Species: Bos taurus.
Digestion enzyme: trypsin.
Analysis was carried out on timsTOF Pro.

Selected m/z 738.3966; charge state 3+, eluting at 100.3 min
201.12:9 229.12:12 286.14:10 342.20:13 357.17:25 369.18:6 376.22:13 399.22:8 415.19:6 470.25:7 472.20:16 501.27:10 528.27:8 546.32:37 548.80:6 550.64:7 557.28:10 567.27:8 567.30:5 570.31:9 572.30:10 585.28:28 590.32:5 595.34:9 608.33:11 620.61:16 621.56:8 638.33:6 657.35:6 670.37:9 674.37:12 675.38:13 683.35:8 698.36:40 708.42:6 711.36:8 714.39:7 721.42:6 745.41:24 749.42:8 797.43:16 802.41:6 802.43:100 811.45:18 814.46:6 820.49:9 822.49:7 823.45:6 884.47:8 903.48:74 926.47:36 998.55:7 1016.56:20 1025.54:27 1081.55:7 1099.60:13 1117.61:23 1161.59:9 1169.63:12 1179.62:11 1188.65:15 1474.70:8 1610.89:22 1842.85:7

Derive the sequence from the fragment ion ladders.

The precursor, m/z 738.3966 with charge state 3+, has neutral mass 2212.168 Da.

From the C-terminus, the y series, with water plus one proton (19.018) as its origin:
y(n) 376.22: +357.20 = residues left unassigned
y(n) 546.32: +170.10 = a gap that fits A + V, or G + L/I (order open)
y(n) 674.37: +128.05 = Q
y(n) 745.41: +71.04 = A
y(n) 802.43: +57.02 = G
y(n) 903.48: +101.05 = T
y(n) 1016.56: +113.08 = L/I
y(n) 1117.61: +101.05 = T
y(n) 1188.65: +71.04 = A
MH+ - last y ion: 1024.53 = residues left unassigned

The b-ion series, read from the N-terminus, with a start of 1.007 (one proton):
b2 229.12: +228.11 = a gap that fits D + L/I, or E + V, or M + P (order open)
b3 286.14: +57.02 = G
b4 357.17: +71.03 = A
b5 472.20: +115.03 = D
b6 585.28: +113.08 = L/I
b7 698.36: +113.08 = L/I
b8 811.45: +113.09 = L/I
b9 926.47: +115.02 = D
b10 1025.54: +99.07 = V

That gives [228.11 Da]GADLLLDVATLTGAQ[170.10 Da][357.20 Da]; these steps do not settle the rest. Any L could be I.

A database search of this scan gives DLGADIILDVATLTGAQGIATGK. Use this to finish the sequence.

Gap 228.11 -> DL (228.111)
Gap 170.10 -> GI (170.106)
Gap 357.20 -> ATGK (357.201)
Whole peptide: calculated 2212.195 Da, measured 2212.168.

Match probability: 99%
Ions assigned: 802.43 y9; 903.48 y10; 698.36 b7; 546.32 y6; 926.47 b9; 585.28 b6; 1025.54 b10; 357.17 b4; 745.41 y8; 1117.61 y12; 1610.89 y17-H2O; 1016.56 y11; 811.45 b8; 472.20 b5; 1188.65 y13; 376.22 y4; 1099.60 y12-H2O; 342.20 internal DII; 674.37 y7; 229.12 b2; 1179.62 b12-H2O; 286.14 b3; 201.12 a2; 670.37 a7; 749.42 y16-H2O++; 567.27 b6-H2O; 399.22 internal LDVA; 998.55 y11-H2O; 657.35 y7-NH3